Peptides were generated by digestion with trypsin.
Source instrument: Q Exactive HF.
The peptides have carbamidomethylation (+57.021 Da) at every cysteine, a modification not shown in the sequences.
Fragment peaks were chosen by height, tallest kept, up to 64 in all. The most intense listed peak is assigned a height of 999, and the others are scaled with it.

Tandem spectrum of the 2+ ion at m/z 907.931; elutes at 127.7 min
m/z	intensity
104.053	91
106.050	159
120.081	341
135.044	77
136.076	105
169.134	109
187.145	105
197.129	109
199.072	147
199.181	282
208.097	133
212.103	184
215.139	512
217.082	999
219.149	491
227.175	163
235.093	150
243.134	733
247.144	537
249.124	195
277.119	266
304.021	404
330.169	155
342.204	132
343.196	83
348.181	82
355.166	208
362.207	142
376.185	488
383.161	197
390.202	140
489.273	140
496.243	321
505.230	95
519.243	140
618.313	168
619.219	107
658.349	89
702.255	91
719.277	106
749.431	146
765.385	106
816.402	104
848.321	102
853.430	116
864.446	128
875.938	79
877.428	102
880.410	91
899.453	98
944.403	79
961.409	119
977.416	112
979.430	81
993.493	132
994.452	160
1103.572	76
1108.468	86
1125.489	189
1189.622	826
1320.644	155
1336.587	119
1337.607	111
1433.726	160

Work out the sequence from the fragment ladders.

Precursor m/z 907.931, charge 2+, neutral mass 1813.847 Da.

Here is the y series, read from the C-terminus and starting from water plus a proton (19.018):
y1 106.050: +87.032 = S
y2 235.093: +129.043 = E
y3 348.181: +113.088 = L/I
MH+ - last y ion: 1466.67 = a stretch of undetermined residues

From a start of one proton (1.007), the b ions read from the N-terminal end:
b2 247.144: +246.137 = a gap, perhaps F + V
b3 376.185: +129.041 = E
b4 489.273: +113.088 = L/I
b5 618.313: +129.040 = E
b6 765.385: +147.072 = F
b7 880.410: +115.025 = D
b8 994.452: +114.042 = N
b9 1125.489: +131.037 = M

Joining the ladders at b 1125.489 and y 348.181: 342.19 = a gap, perhaps R + W

Reading, N- to C-terminus: (246.137 Da)ELEFDNM(342.19 Da)LES (unresolved stretches are given as masses). L stands for leucine or isoleucine, which have the same mass.

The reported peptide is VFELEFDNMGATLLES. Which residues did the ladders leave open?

VF accounts for the 246.137 gap (calc. 246.137).
GATL accounts for the 342.19 gap (calc. 342.190).
The peptide's calculated mass is 1813.844 Da.

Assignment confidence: 99%
Peak annotations: 217.08 (y2-H2O); 247.14 (b2); 219.15 (a2); 376.19 (b3); 120.08 (F immonium); 1125.49 (b9); 618.31 (b5); 994.45 (b8); 106.05 (y1); 330.17 (y3-H2O); 235.09 (y2); 390.20 (int FEL); 519.24 (int FELE); 489.27 (b4); 1336.59 (b12-H2O); 977.42 (b8-NH3); 765.39 (b6); 505.23 (int LEFD); 880.41 (b7); 104.05 (M immonium); 1108.47 (b9-NH3); 343.20 (int GATL); 348.18 (y3)